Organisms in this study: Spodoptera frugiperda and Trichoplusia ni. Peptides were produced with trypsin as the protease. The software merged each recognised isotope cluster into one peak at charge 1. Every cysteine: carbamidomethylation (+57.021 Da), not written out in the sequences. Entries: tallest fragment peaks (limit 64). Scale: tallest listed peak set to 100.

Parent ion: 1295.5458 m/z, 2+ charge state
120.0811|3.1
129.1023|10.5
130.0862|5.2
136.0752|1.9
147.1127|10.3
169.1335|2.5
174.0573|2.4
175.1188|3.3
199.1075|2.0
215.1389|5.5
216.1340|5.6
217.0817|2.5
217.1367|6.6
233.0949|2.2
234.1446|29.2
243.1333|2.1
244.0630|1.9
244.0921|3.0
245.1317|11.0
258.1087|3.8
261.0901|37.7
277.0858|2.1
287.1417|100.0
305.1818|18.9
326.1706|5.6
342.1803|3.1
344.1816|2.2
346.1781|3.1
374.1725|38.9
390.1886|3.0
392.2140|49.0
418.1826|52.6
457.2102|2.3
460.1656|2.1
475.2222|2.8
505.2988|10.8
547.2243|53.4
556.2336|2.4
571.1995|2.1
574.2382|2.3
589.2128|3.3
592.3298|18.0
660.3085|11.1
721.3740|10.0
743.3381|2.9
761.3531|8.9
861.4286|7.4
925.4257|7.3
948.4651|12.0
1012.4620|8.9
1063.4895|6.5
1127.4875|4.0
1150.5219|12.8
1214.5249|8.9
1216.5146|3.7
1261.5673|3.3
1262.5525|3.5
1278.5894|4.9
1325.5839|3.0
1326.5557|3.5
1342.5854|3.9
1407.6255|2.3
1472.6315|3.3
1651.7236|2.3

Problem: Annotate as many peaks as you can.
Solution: 147.1127 [y1 +K]; 234.1446 [y2 +S]; 305.1818 [y3 +A]; 392.2140 [y4 +S]; 505.2988 [y5 +L]; 592.3298 [y6 +S]; 721.3740 [y7 +E]; 925.4257 [y9 +GM[+15.9949]]; 1012.4620 [y10 +S]; 1127.4875 [y11 +D]; 1214.5249 [y12 +S]; 1342.5854 [y13 +Q]; 174.0573 [b1 +[+42.0106]-M]; 287.1417 [b2 +L]; 418.1826 [b3 +M]; 547.2243 [b4 +E]; 660.3085 [b5 +L]; 761.3531 [b6 +T]; 129.1023 [y1-H2O]; 130.0862 [y1-NH3]; 216.1340 [y2-H2O]; 861.4286 [y9-CH4SO]; 948.4651 [y10-CH4SO]; 1063.4895 [y11-CH4SO]; 1150.5219 [y12-CH4SO]; 1407.6255 [y14-CH4SO]; 390.1886 [a3]; 215.1389 [LT internal]; 217.0817 [TD internal]; 217.1367 [LM-CO internal]; 233.0949 [ME-CO internal]; 243.1333 [EL internal]; 244.0921 [DQ internal]; 245.1317 [LM internal]; 258.1087 [QE internal]; 261.0901 [ME internal]; 277.0858 [M[+15.9949]E internal]; 326.1706 [ELT-H2O internal]; 344.1816 [ELT internal]; 374.1725 [LME internal]; 460.1656 [TDDQ internal]; 475.2222 [MELT internal]

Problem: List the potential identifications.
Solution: [+42.0106]-MLMELTDDQEQSDSGM[+15.9949]ESLSASK
Conf.: firm

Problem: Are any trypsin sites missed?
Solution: The peptide contains none.

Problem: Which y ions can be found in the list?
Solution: y1, y2, y3, y4, y5, y6, y7, y9, y10, y11, y12 and y13.